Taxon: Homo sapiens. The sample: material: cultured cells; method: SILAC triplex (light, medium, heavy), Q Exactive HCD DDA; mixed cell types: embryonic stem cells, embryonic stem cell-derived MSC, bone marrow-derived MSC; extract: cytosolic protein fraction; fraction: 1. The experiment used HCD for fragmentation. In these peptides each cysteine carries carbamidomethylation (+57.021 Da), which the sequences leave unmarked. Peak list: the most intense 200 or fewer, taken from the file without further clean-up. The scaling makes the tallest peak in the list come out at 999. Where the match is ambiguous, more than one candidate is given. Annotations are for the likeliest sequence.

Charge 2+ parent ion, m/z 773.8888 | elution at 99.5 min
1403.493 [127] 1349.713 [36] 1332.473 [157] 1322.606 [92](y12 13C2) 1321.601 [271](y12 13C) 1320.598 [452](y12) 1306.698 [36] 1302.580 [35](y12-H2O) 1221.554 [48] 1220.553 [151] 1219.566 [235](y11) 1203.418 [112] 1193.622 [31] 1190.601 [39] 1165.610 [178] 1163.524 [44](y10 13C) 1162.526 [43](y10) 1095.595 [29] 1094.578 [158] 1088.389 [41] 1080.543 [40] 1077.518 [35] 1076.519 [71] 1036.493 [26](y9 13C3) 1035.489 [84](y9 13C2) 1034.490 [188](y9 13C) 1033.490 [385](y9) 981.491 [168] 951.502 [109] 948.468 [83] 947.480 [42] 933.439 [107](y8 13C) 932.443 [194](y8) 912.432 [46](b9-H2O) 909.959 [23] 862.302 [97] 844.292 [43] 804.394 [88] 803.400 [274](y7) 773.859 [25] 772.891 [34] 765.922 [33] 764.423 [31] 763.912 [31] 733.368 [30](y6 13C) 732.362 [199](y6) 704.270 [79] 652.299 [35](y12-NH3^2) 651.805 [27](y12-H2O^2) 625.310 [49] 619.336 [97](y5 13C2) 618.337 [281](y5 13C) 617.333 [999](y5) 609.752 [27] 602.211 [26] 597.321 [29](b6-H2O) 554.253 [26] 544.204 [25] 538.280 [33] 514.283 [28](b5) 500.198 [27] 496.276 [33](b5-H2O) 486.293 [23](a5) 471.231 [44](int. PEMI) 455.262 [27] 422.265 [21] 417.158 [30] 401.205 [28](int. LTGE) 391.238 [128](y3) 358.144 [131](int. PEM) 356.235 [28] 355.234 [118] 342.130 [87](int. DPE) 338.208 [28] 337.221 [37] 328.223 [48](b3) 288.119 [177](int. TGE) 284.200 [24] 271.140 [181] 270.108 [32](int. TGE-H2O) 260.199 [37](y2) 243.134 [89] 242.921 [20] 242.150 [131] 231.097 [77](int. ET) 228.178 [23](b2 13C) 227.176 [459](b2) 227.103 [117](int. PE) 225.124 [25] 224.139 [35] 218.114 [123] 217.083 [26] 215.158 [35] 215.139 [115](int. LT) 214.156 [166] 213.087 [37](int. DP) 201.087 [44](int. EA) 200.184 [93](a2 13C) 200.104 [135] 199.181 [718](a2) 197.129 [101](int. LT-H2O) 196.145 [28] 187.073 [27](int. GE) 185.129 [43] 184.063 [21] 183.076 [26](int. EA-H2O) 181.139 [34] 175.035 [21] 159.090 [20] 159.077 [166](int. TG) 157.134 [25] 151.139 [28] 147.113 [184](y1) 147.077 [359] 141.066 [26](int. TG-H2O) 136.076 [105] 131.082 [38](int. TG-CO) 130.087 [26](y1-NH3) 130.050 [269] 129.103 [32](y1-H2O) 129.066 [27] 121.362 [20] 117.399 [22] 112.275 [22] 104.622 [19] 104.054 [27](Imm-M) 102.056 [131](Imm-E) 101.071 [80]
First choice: LLTGETEADPEMIK
Posterior probability: 0.99
Next best: none
Calculated mass: 1545.7596 Da | Error: +2.2 ppm | Source protein: Putative lipid scramblase CLPTM1 (CLPTM1, O96005) | Location: 211-224 | Protein's organism: Homo sapiens